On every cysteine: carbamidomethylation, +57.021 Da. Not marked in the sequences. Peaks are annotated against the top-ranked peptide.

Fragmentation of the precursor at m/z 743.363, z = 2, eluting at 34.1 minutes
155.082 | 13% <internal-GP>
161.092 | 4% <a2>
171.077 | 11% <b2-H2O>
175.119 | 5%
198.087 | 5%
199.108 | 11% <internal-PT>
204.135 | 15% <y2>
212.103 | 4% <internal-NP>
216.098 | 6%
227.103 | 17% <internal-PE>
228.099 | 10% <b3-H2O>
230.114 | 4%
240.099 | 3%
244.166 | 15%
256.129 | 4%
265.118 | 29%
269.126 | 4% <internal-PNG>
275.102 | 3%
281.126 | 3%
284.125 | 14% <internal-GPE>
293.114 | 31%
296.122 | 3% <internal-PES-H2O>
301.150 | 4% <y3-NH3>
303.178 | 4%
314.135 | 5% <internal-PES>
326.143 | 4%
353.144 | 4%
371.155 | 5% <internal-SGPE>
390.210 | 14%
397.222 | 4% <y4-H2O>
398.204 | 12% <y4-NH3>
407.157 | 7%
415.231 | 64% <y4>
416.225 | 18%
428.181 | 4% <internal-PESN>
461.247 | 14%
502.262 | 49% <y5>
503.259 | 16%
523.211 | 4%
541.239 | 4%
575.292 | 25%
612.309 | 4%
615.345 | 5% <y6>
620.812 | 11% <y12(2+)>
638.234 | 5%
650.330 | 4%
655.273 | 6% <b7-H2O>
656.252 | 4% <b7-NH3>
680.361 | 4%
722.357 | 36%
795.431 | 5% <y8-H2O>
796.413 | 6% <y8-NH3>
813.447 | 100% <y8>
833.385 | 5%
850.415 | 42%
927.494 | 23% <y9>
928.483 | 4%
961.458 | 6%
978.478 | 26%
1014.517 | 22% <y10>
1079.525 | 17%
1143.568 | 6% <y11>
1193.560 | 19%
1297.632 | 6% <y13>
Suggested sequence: TSGPESNPTLSPNGK
Certainty: 0.99
Other candidates: none close
Elemental formula: C61H100N18O25
Monoisotopic mass: 1484.7107 Da
Bonds covered: 10 of 14
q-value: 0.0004
Neutral mass: 1484.711 Da

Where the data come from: Peptides were generated by digestion with trypsin. Mass spectrometer used: Q Exactive.